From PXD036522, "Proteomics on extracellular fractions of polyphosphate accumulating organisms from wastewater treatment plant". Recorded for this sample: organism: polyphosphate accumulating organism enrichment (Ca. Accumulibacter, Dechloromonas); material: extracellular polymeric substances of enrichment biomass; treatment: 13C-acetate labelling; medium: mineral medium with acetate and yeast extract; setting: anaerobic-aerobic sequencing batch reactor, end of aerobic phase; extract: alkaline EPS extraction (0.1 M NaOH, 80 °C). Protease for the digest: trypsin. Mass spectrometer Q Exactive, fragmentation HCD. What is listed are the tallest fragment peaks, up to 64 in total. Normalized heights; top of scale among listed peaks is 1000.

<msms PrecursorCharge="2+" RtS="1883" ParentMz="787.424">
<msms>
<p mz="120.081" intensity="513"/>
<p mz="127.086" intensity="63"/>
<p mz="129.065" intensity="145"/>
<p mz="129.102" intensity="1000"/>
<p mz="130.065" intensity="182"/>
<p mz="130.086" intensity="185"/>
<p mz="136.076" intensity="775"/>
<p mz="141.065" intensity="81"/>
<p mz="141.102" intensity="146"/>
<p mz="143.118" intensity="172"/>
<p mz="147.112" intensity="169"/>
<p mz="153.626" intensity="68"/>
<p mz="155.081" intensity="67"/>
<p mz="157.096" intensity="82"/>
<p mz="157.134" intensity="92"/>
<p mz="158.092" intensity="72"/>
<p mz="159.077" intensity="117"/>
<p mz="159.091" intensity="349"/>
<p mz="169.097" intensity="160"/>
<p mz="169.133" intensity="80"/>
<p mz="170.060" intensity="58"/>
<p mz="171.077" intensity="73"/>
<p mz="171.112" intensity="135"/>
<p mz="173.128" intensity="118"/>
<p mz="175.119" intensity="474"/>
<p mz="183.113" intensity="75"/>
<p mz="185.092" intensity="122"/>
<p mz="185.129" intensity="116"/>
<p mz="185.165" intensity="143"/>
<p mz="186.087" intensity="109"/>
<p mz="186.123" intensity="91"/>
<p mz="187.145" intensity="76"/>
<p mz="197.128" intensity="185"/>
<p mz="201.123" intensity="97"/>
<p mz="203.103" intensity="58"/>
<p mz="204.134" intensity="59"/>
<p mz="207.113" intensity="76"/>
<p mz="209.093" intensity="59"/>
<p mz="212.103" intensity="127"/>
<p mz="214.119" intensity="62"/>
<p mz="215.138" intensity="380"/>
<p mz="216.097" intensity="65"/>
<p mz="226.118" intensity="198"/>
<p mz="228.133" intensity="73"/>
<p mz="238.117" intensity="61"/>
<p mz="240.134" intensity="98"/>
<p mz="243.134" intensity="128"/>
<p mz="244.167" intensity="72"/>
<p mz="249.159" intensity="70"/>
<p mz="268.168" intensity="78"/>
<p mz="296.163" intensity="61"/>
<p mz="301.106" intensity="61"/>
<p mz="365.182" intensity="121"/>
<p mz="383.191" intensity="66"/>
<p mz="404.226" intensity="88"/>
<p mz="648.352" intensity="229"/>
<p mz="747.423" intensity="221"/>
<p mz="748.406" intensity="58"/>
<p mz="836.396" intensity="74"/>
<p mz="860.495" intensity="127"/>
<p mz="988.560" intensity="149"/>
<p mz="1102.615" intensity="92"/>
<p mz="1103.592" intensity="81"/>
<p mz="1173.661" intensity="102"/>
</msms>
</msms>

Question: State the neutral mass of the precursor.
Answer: Neutral mass = 2 × (m/z − 1.00728) = 1572.833 Da.

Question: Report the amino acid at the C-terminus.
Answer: It is arginine (R).

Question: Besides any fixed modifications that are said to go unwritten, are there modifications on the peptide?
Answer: No, nothing to report.

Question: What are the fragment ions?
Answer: y1 +R at 175.119, y3 +TQ at 404.226, y5 +ML at 648.352, y6 +V at 747.423, y7 +L at 860.495, y8 +Q at 988.560, y9 +N at 1102.615, y10 +A at 1173.661, b2 +EI at 243.134, y1-NH3 at 158.092, b3-H2O at 296.163, b4-H2O at 383.191, a2 at 215.138

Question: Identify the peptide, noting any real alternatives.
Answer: EIASANQLVMLTQR, probability 99%

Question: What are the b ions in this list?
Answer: b2.